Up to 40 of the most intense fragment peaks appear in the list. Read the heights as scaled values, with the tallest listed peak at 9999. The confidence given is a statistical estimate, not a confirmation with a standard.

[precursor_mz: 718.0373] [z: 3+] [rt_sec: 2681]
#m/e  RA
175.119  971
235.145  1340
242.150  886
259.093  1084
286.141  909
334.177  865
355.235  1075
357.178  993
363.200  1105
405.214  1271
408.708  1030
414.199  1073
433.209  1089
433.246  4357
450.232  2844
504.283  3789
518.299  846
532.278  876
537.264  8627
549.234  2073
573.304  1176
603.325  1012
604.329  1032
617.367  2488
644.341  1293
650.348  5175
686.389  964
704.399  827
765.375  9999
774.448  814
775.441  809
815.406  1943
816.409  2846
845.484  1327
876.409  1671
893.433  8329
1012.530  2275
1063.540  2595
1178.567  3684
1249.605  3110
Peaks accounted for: 175.119 y1 | 363.200 y3 | 450.232 y4 | 537.264 y5 | 650.348 y6 | 765.375 y7 | 893.433 y8 | 1063.540 y9 | 532.278 y9++ | 1178.567 y10 | 1249.605 y11 | 433.246 b3 | 504.283 b4 | 617.367 b5 | 704.399 b6 | 775.441 b7 | 433.209 y4-NH3 | 876.409 y8-NH3 | 686.389 b6-H2O | 235.145 a2 | 242.150 K[+42.0106]A internal | 286.141 DK[+42.0106] internal | 334.177 YK[+42.0106] internal | 355.235 K[+42.0106]AI internal | 357.178 ADK[+42.0106] internal | 405.214 YK[+42.0106]A internal | 414.199 DK[+42.0106]Q internal | 518.299 YK[+42.0106]AI internal
Putative peptide: VYK[+42.0106]AISAQADK[+42.0106]QDISSSTR (confidence 90%)
Modifications: acetylation on K3 and acetylation on K11 | Formula: C91H150N26O34 | Precursor mass error: +4.3 ppm | Share of listed intensity explained: 80% | Protein: Fatty acid synthase subunit alpha (FAS2, P19097) | Position in protein: 550-568 | Protein's organism: Saccharomyces cerevisiae | Precursor neutral mass: 2151.090 Da | Stretches of unproven order: V1-K3, S17-T18

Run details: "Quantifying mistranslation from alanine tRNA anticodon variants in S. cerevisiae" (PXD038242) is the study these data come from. The sample analysed here came from Saccharomyces cerevisiae. The study measures how much alanine is wrongly incorporated into yeast proteins when cells express one of 57 alanine tRNAs with altered anticodons. Each strain carries a single-copy plasmid with one tRNA variant under doxycycline induction, and the proteome is analysed by LC-MS/MS to detect substitutions of the codon-specified amino acid by alanine. Conditions of this sample: material: cells; medium: medium lacking leucine and uracil. Cleaved with trypsin. Measured on Orbitrap Eclipse (HCD).